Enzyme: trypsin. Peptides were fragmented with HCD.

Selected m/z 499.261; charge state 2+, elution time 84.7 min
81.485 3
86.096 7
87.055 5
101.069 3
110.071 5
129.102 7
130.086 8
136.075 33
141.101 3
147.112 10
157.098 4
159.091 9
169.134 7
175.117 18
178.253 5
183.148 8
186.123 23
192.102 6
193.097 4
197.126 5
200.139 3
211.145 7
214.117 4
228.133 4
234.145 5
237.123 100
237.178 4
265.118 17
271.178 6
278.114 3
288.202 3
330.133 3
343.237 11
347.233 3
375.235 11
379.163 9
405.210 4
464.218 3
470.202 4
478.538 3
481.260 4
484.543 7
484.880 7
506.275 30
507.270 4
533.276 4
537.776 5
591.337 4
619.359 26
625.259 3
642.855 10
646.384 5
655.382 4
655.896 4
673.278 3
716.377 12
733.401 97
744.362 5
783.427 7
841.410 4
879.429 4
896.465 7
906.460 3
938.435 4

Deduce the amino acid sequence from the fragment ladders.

The precursor ion at m/z 499.261 carries charge 2+, so its neutral mass is 996.507 Da.

The y ions, taken from the C-terminus, build up from water plus a proton (19.018):
y1 175.117: +156.099 = R
y2 288.202: +113.085 = L/I
y3 375.235: +87.033 = S
y4 506.275: +131.040 = M
y5 619.359: +113.084 = L/I
y6 733.401: +114.042 = N
y7 896.465: +163.064 = Y
The last y ion falls 101.05 short of MH+, which corresponds to T

b series, N-terminal residue first, counted from a proton (1.007):
b2 265.118: +264.111 = possibly T + Y
b3 379.163: +114.045 = N

The matched peptide reads TYNLMSLR and has a calculated mass of 996.506 Da. The mass differences alone cannot distinguish L from I.

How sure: 0.99
Assigned peaks: immonium L/I (86.096); immonium N (87.055); immonium Y (136.075); y1 (175.117); internal NL-CO (200.139); internal NL (228.133); a2 (237.123); b2 (265.118); y2-NH3 (271.178); internal YN (278.114); y2 (288.202); y3 (375.235); b3 (379.163); y4 (506.275); y5 (619.359); y6-NH3 (716.377); y6 (733.401); y7 (896.465)